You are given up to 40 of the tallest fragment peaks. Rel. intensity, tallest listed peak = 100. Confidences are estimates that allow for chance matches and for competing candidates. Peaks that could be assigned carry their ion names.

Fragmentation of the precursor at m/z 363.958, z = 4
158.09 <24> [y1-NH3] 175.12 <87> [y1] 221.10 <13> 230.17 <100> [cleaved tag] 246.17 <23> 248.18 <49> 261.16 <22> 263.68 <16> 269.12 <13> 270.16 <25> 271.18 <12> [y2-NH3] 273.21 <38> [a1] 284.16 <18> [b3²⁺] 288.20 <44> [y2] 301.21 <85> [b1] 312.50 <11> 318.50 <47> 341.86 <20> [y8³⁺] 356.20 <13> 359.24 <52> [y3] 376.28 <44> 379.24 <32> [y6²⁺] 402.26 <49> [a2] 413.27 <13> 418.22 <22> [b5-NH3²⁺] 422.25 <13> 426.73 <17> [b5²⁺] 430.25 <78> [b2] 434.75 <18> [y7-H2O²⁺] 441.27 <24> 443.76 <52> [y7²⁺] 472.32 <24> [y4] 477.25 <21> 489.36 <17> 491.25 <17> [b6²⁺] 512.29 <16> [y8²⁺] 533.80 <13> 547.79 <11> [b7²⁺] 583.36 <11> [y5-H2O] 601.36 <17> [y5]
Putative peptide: (+229.16)-AEHERELALR (99%)
Calculated mass: 1451.8048 Da | Intensity explained: 69% | Backbone bonds with an ion: 9 of 9 | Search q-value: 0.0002 | Stretches of unproven order: none

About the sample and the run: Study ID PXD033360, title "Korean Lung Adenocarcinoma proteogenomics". The biological source of the sample is Homo sapiens. Digestion protease: trypsin. Fragmentation by HCD; spectra measured on Q Exactive.